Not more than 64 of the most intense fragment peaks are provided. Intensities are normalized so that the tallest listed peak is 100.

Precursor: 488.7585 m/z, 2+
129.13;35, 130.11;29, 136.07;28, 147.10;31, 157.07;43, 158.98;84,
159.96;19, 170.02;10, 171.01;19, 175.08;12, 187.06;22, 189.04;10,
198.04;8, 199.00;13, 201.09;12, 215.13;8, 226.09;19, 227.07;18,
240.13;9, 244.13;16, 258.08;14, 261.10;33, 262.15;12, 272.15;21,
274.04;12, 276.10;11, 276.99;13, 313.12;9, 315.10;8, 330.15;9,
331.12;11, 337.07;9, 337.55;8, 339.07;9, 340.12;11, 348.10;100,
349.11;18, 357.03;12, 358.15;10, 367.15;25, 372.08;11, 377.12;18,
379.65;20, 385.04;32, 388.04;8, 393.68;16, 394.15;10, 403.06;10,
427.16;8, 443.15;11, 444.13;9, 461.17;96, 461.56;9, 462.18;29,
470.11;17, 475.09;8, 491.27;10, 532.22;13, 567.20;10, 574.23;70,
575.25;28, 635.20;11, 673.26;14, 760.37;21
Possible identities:
  ESWILSNK (firm)
Chemical formula: C44H69N11O14; Theoretical neutral mass: 975.5025 Da; Mass error: -0.1 ppm; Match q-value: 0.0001; Protein: Isocitrate dehydrogenase [NADP] (Tery_0071, Q11A94); Protein positions: 269-276; Protein's organism: Trichodesmium erythraeum; Measured neutral mass: 975.502 Da; Order taken from the database: E1-S2
Identified fragments:
  348.10 y3
  461.17 y4
  158.98 imm. W
  574.23 y5
  129.13 y1-H2O
  261.10 y2
  385.04 b3-H2O
  147.10 y1
  575.25 y5 13C
  760.37 y6
  199.00 b2-H2O
  443.15 y4-H2O
  331.12 y3-NH3
  189.04 a2
  403.06 b3
  330.15 y3-H2O

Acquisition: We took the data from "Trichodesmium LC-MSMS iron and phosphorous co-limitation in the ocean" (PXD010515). The sample was taken from Trichodesmium erythraeum IMS101. The sample: strain: IMS101. The proteins had been digested by trypsin. Mass spectrometer used: Orbitrap Fusion. Fragment tolerance: 0.5 m/z.